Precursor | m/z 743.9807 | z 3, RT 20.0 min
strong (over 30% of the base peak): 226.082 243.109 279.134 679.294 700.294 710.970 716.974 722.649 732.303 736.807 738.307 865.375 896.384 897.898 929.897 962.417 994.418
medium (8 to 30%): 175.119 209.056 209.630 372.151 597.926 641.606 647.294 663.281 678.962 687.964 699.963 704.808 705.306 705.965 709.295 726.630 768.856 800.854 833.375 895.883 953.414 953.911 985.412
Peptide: NQEEEKDQEM(+15.99)NYEESRR (firm)
Mods: oxidation on M10; Monoisotopic mass: 2228.9240 Da; Mass error: -1.7 ppm; Bonds covered: 9 of 16; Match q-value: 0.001; Neutral mass: 2228.920 Da
Peaks accounted for: 175.119 y1; 209.630 y3^2; 679.294 y10^2; 736.807 y11^2; 800.854 y12^2; 865.375 y13^2; 929.897 y14^2; 994.418 y15^2; 663.281 y15^3; 705.965 y16^3; 243.109 b2; 372.151 b3; 647.294 y10-CH4SO^2; 704.808 y11-CH4SO^2; 768.856 y12-CH4SO^2; 833.375 y13-CH4SO^2; 897.898 y14-CH4SO^2; 962.417 y15-CH4SO^2; 985.412 y15-H2O^2; 226.082 b2-NH3; 722.649 precursor-CH4SO^3; 738.307 precursor-NH3^3; 705.306 y11-CH4SO^2+i

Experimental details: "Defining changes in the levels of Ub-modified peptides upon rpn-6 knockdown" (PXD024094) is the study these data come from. The biological source of the sample is Caenorhabditis elegans. The sample: material: whole worms; genotype: wild type; time: day 5 of adulthood; extract: diGly (K-ε-GG) peptide enrichment; treatment: vector RNAi (control). Proteolytic enzyme: trypsin. Measured on Q Exactive HF (HCD).